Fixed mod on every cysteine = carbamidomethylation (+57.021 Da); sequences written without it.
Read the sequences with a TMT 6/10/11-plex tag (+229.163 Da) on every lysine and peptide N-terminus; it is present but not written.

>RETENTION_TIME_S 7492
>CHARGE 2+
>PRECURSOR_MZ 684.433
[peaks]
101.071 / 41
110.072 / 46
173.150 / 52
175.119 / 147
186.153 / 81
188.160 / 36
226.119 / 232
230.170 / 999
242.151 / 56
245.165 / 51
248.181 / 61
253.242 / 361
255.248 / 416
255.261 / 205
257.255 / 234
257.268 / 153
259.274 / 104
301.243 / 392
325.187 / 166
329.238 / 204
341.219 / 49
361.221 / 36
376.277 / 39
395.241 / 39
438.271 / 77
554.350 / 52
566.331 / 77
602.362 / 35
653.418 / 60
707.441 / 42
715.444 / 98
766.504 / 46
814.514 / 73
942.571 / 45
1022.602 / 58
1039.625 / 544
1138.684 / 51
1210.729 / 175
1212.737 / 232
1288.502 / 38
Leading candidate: VPQVLQISVR (confident)
Modifications: only the fixed ones
Elemental formula: C59[13C]4H111N16[15N]O16
Calculated mass: 1366.8499 Da
Matched intensity: 54%
Bonds covered: 7 of 9
Peptide ends: one end was not made by the enzyme
Assignments:
m/z 175.119: y1
m/z 361.221: y3
m/z 602.362: y5
m/z 715.444: y6
m/z 814.514: y7
m/z 942.571: y8
m/z 1039.625: y9
m/z 329.238: b1
m/z 554.350: b3
m/z 653.418: b4
m/z 766.504: b5
m/z 1022.602: y9-NH3
m/z 301.243: a1
m/z 325.187: internal PQV
m/z 341.219: internal QVL
m/z 438.271: internal PQVL
m/z 566.331: internal PQVLQ
m/z 101.071: imm(Q)
m/z 230.170: whole tag

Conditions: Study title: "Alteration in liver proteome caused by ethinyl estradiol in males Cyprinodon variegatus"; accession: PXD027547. The origin of the sample is Cyprinodon variegatus. Conditions of this sample: run type: fraction series; material: liver; sex: male; TMT mix: 5 ethinyl estradiol 100 ng/L pools and 5 solvent control (DMSO) pools; time: 7 days exposure. The proteins were cleaved with trypsin. Instrument of acquisition: LTQ Orbitrap Elite.